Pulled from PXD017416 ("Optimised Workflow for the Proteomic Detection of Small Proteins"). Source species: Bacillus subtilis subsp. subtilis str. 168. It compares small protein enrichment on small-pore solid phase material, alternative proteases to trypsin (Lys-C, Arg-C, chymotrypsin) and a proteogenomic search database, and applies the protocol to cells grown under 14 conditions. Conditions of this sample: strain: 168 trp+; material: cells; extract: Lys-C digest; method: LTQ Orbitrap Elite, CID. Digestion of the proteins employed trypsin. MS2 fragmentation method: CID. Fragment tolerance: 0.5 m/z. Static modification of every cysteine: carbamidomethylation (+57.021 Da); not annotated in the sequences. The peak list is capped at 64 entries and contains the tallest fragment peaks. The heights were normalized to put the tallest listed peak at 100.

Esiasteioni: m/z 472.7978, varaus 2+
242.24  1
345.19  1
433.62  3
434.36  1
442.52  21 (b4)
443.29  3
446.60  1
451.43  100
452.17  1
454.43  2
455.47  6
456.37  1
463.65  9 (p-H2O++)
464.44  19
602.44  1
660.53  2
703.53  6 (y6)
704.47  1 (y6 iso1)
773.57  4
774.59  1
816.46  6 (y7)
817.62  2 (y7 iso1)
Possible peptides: {"KLTVK[Carbamyl]ANK": "60%", "KLTVKANK[Carbamyl]": "25%"}
Protein's organism: Bacillus subtilis | Measured neutral mass: 943.581 Da